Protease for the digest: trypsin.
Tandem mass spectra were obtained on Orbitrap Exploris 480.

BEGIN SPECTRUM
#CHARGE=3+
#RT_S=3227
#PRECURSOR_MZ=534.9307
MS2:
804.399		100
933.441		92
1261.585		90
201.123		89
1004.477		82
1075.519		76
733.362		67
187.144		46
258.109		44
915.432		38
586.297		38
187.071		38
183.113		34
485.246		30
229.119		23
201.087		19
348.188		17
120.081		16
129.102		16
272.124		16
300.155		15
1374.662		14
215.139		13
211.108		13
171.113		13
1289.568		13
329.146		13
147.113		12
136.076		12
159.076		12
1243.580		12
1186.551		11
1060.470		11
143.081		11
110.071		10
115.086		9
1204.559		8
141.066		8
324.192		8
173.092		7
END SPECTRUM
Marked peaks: 147.113 is y1+, 348.188 is y3+, 485.246 is y4+, 586.297 is y5+, 733.362 is y6+, 804.399 is y7+, 933.441 is y8+, 1004.477 is y9+, 1075.519 is y10+, 1204.559 is y11+, 1261.585 is y12+, 1374.662 is y13+, 229.119 is b2+, 129.102 is y1-H2O+, 915.432 is y8-H2O+, 1186.551 is y11-H2O+, 1243.580 is y12-H2O+, 211.108 is b2-H2O+, 324.192 is b3-H2O+, 201.123 is a2+, 115.086 is int AA-CO, 143.081 is int AA, 159.076 is int GE-CO, 171.113 is int IG, 173.092 is int EA-CO, 187.071 is int GE, 201.087 is int EA, 258.109 is int GEA, 272.124 is int EAA, 300.155 is int IGE, 329.146 is int GEAA, 110.071 is immonium H, 120.081 is immonium F
Top hit: EVIGEAAEAFTHNSK 99%
Modifications: none; Calculated monoisotopic mass: 1601.7686 Da; Bond coverage: 12 of 14; Observed mass: 1601.770 Da; Order taken from the database: E1-V2, N13-S14